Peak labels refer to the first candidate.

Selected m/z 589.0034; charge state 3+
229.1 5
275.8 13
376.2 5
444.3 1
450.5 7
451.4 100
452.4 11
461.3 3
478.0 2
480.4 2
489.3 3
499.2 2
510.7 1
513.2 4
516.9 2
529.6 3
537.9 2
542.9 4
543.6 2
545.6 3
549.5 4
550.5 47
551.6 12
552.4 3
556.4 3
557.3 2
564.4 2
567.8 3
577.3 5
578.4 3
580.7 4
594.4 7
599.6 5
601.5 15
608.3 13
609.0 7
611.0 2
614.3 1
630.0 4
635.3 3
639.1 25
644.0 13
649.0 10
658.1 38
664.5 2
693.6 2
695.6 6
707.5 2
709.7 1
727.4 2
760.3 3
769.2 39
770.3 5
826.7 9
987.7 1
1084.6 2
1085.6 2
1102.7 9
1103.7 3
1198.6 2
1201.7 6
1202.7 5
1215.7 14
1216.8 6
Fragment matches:
m/z 451.4: y(1) +K(tmtpro)
m/z 550.5: y(2) +V
m/z 275.8: y(2)(2+)
m/z 639.1: y(8)(2+)
m/z 695.6: y(9)(2+) +L
m/z 769.2: y(10)(2+) +F
m/z 826.7: y(11)(2+) +D
m/z 229.1: b(2) +ID
m/z 376.2: b(3) +F
m/z 489.3: b(4) +L
m/z 1102.7: b(9)
m/z 1215.7: b(10) +L
m/z 608.3: b(10)(2+)
m/z 658.1: b(11)(2+) +V
m/z 649.0: b(11)-H2O(2+)
m/z 452.4: y(1) 13C
m/z 551.6: y(2) 13C
m/z 1103.7: b(9) 13C
m/z 1216.8: b(10) 13C
Ranked matches:
1) IDFLPHYDTLVK(tmtpro) - 99%
Calculated monoisotopic mass: 1763.9783 Da; Precursor error: +5.7 ppm; Matched intensity: 70%; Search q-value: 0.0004; Species: Homo sapiens; Neutral mass: 1763.988 Da; Residues whose order the peaks leave open: P5-T9

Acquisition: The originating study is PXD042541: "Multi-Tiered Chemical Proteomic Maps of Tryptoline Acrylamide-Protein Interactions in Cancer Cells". The biological source of the sample is Homo sapiens. Conditions of this sample: strain: Ramos; material: cells. Cleavage enzyme: trypsin. Spectra were acquired by CID fragmentation. Expect fragment mass errors of up to 0.5 m/z.